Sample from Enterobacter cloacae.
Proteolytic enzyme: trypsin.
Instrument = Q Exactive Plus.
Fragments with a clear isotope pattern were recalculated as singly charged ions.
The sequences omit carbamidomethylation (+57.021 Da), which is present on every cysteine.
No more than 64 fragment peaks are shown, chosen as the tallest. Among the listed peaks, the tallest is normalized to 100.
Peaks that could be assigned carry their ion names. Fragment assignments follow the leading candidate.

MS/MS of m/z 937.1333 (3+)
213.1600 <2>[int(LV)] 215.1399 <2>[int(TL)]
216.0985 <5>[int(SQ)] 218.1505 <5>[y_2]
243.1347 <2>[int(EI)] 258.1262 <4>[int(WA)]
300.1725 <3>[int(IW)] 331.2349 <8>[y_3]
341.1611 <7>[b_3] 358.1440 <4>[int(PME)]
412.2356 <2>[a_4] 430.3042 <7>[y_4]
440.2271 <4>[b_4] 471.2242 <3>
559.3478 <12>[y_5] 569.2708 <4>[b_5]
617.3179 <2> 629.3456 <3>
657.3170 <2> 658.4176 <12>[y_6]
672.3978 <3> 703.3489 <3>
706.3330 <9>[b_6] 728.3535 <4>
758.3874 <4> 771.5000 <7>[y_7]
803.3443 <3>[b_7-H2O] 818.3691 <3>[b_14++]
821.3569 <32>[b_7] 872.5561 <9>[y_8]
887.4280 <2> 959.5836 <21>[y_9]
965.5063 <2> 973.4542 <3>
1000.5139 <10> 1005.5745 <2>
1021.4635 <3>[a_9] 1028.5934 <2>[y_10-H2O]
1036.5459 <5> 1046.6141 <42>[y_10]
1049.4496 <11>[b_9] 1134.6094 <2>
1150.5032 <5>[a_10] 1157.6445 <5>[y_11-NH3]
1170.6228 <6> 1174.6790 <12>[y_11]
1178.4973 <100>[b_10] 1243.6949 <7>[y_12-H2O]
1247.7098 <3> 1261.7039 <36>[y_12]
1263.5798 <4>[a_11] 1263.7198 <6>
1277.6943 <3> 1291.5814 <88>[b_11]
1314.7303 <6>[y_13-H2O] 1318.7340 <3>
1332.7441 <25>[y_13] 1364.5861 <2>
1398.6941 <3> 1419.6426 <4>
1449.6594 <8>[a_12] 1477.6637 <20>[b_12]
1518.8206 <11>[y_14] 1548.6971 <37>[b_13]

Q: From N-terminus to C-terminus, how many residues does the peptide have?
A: Its length is 25 residues.

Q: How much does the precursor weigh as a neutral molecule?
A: M = (m/z − 1.00728) × 3 = 2808.378 Da.

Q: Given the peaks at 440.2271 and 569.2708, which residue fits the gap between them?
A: The interval measures 129.0437 and matches glutamate (E), residue mass 129.0426.

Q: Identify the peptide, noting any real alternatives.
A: PGWVEHDPMEIWASQSSTLVEVLAK
Estimated probability: 99%

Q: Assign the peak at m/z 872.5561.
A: At m/z 872.5561: y_8, corresponding to the last 8 residues (TLVEVLAK), charge 1+.

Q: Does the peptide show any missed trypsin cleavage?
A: No, none.

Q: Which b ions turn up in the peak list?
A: b3, b4, b5, b6, b7, b9, b10, b11, b12, b13 and b14.

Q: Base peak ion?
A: m/z 1178.4973 is identified as b_10, representing the first 10 residues (PGWVEHDPME), charge 1+.